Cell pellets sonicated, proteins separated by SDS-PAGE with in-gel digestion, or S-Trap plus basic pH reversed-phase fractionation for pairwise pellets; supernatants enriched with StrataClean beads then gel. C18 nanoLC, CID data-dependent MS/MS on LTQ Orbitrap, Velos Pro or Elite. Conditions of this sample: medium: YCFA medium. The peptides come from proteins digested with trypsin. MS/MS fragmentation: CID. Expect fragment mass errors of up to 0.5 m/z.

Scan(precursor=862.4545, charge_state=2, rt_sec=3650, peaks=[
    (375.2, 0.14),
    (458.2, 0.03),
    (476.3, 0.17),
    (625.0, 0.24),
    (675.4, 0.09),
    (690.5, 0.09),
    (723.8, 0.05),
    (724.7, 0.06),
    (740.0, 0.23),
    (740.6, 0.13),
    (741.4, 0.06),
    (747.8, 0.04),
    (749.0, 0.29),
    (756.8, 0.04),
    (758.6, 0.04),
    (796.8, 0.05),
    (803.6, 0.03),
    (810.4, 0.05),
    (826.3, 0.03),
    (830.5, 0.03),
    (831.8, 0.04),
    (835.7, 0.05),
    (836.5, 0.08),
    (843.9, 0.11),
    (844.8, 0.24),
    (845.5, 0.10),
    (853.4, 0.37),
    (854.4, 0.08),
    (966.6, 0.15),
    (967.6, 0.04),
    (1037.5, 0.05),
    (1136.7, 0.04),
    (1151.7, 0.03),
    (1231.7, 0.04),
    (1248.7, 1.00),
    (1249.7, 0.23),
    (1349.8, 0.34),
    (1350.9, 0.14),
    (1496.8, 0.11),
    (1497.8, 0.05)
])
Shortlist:
1) NLFTPNAIYTNASGLK [secure, 99%]
Elemental formula: C78H122N20O24
Calculated mass: 1722.8941 Da
Mass error: +0.2 ppm
Cleavages seen: 7 of 15
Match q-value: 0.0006
Protein: 5'-nucleotidase (SAMN02745229_03951, A0A1M6FPE3)
Neutral mass: 1722.894 Da
Stretches of unproven order: N1-L2, I8-Y9, T10-K16
Annotation: 375.2 [b3]; 476.3 [b4]; 625.0 [y12++]; 675.4 [y13++]; 690.5 [y7]; 740.0 [y14-H2O++]; 749.0 [y14++]; 758.6 [b7]; 836.5 [y8-NH3]; 966.6 [y9]; 967.6 [y9 13C]; 1037.5 [y10]; 1151.7 [y11]; 1248.7 [y12]; 1349.8 [y13]; 1350.9 [y13 13C]; 1496.8 [y14]; 1497.8 [y14 13C]